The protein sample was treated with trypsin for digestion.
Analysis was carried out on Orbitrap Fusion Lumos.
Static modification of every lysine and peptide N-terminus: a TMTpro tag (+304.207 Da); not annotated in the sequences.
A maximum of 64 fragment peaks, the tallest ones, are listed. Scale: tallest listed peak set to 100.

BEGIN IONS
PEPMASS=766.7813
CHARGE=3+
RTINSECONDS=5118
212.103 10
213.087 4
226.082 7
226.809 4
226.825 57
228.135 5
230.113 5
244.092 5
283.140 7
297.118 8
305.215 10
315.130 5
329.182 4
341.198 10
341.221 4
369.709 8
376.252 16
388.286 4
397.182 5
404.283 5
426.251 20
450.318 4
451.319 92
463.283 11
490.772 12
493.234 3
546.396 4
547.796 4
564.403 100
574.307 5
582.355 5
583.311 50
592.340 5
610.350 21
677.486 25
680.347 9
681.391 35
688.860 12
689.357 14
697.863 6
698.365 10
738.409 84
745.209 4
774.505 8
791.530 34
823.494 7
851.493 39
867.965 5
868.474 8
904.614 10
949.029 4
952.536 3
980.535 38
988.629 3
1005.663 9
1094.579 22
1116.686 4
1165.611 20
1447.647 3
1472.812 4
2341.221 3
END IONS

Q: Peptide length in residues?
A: Peptide length = 16 residues.

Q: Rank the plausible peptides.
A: ASFAGLENAQTLNLLK
Confidence: high, 99%

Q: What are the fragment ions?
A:
  212.103 int. QT-H2O
  226.082 int. EN-H2O
  228.135 int. LN
  230.113 int. QT
  244.092 int. EN
  297.118 int. ENA-H2O
  305.215 cleaved tag
  315.130 int. ENA
  329.182 int. TLN
  341.221 int. LNL
  376.252 b1
  451.319 y1
  463.283 b2
  546.396 y2-H2O
  564.403 y2
  582.355 a3
  592.340 b3-H2O
  610.350 b3
  677.486 y3
  681.391 b4
  738.409 b5
  774.505 y4-NH3
  791.530 y4
  823.494 a6
  851.493 b6
  904.614 y5
  952.536 a7
  980.535 b7
  988.629 y6-NH3
  1005.663 y6
  1094.579 b8
  1116.686 y7-NH3
  1165.611 b9

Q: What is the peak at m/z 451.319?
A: That's y1 at m/z 451.319, in other words the last residue (K), charge 1+.

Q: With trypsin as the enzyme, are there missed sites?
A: Zero.